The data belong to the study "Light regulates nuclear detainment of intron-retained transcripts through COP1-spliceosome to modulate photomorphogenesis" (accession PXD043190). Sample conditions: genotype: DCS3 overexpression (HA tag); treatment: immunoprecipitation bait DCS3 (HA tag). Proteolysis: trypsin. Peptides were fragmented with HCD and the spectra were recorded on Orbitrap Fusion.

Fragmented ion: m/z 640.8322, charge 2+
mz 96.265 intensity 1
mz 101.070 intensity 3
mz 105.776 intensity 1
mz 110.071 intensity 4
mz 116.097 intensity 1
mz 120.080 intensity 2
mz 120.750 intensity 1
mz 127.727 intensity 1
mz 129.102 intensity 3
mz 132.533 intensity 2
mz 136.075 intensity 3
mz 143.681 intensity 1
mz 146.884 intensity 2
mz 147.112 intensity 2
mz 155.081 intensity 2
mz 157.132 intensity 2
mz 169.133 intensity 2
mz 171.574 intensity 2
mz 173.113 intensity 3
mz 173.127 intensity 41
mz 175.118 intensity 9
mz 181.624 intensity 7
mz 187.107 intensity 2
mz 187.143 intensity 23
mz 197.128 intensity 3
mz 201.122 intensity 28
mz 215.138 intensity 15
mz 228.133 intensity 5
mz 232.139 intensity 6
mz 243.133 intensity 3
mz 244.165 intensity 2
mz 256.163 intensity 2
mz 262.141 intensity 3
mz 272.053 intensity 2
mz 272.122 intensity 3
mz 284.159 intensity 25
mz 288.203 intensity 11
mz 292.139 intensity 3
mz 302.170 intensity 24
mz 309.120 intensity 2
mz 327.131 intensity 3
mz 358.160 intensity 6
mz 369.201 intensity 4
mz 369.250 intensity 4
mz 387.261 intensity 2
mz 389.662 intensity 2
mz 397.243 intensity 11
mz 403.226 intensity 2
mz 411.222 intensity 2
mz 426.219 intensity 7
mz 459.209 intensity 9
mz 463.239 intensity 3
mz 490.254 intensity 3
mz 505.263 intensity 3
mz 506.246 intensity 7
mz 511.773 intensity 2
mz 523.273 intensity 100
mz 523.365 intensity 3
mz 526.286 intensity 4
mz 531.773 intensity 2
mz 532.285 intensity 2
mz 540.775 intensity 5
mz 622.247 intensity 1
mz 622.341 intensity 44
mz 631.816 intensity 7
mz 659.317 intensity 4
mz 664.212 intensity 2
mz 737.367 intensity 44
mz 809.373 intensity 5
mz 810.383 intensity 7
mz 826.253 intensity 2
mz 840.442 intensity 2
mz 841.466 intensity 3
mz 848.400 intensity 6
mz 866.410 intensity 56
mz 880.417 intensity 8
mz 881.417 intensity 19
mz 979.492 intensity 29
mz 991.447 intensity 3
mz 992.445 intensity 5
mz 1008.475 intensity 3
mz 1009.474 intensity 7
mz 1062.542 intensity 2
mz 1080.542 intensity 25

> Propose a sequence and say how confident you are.
SLTLEDVPGHGR
Confidence: confident

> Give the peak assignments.
175.118 [y1]; 232.139 [y2]; 369.201 [y3]; 426.219 [y4]; 523.273 [y5]; 622.341 [y6]; 737.367 [y7]; 866.410 [y8]; 979.492 [y9]; 490.254 [y9++]; 1080.542 [y10]; 540.775 [y10++]; 201.122 [b2]; 302.170 [b3]; 659.317 [b6]; 506.246 [y5-NH3]; 848.400 [y8-H2O]; 1062.542 [y10-H2O]; 531.773 [y10-H2O++]; 284.159 [b3-H2O]; 397.243 [b4-H2O]; 526.286 [b5-H2O]; 173.127 [a2]; 155.081 [PG internal]; 169.133 [VP-CO internal]; 187.143 [LT-CO internal]; 197.128 [VP internal]; 215.138 [LT internal]; 243.133 [LE internal]; 292.139 [PGH internal]; 358.160 [LED internal]; 459.209 [TLED internal]; 110.071 [immonium H]

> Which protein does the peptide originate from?
Linoleate 9S-lipoxygenase 1 (LOX1, Q06327), residues 127 to 138; it is shared, with other genes numbering 2.

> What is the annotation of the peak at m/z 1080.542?
At m/z 1080.542 the ion is y10, which denotes the last 10 residues (TLEDVPGHGR), charge 1+.

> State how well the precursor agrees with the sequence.
Error -1.7 ppm vs. calculated m/z 640.8333.

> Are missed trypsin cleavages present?
None were missed.